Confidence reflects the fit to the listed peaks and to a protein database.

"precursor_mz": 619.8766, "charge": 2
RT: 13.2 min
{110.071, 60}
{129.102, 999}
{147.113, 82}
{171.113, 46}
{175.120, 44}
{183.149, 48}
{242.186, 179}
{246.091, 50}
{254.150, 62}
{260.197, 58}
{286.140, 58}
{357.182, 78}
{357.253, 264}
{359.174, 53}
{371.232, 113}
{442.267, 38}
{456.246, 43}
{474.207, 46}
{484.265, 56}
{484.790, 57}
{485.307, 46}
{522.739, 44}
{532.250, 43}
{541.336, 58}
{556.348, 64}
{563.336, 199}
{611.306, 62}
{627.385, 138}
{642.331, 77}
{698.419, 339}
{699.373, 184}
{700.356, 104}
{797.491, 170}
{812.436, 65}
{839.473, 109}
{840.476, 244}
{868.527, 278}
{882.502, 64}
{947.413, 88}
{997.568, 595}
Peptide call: LKEAVAAAQPLK
Estimated confidence: 99%
Error: -0.6 ppm
Bond coverage: 11 of 11
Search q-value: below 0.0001
Source protein: Thioredoxin domain (Amuc_1841, B2UN47)
Taxon: Akkermansia muciniphila
Interpreted peaks: 129.102 [y1-H2O] | 147.113 [y1] | 171.113 [int. AV] | 242.186 [b2] | 260.197 [y2] | 357.253 [y3] | 371.232 [b3] | 442.267 [b4] | 485.307 [y4] | 541.336 [b5] | 556.348 [y5] | 563.336 [y11^2] | 627.385 [y6] | 698.419 [y7] | 797.491 [y8] | 868.527 [y9] | 882.502 [b9] | 997.568 [y10]
Likely also present: GVCQHHDLGPLGSAAHTR, 3+, precursor 619.30. Ions: 175.120 [y1] | 484.265 [y4] | 642.331 [y6] | 812.436 [y8] | 947.413 [b9]

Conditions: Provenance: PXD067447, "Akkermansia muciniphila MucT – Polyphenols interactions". Species: Akkermansia muciniphila ATCC BAA-835. The sample: strain: MucT (ATCC BAA-835); material: cells; medium: basal medium; treatment: vehicle control; time: 12 h. Cleaved with trypsin. Instrument = Orbitrap Exploris 480; fragmentation = HCD.